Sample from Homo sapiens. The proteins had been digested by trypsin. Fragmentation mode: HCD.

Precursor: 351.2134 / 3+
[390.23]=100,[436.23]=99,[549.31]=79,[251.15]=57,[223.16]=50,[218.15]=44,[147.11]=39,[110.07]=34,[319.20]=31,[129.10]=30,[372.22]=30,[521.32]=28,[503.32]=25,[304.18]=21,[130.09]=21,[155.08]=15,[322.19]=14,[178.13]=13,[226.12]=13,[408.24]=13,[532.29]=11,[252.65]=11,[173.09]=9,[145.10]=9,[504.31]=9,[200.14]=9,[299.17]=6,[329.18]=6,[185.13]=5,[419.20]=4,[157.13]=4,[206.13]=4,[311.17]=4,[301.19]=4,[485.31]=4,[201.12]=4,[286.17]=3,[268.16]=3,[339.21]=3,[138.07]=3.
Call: HIANLLATAK
Est. probability: 99%
PTMs: none
Molecular formula: C47H82N14O13
Theoretical neutral mass: 1050.6186 Da
Explained intensity: 93%
Protein: NAD-capped RNA hydrolase NUDT12 (NUDT12, Q9BQG2)
Precursor neutral mass: 1050.618 Da
Order not shown by the fragments: H1-I2
Peak annotations: 110.07 is H immonium, 129.10 is y_1-H2O, 130.09 is y_1-NH3, 145.10 is int(AT-CO), 147.11 is y_1, 155.08 is int(AT-H2O), 157.13 is int(IA-CO), 173.09 is int(AT), 185.13 is int(IA), 200.14 is y_2-H2O, 201.12 is y_2-NH3, 218.15 is y_2, 223.16 is a_2, 251.15 is b_2, 268.16 is int(LAT-H2O), 286.17 is int(LAT), 299.17 is int(IAN), 301.19 is y_3-H2O, 304.18 is b_3-H2O, 319.20 is y_3, 322.19 is b_3, 372.22 is y_4-H2O, 390.23 is y_4, 408.24 is a_4, 419.20 is b_4-NH3, 436.23 is b_4, 485.31 is y_5-H2O, 503.32 is y_5, 521.32 is a_5, 532.29 is b_5-NH3, 549.31 is b_5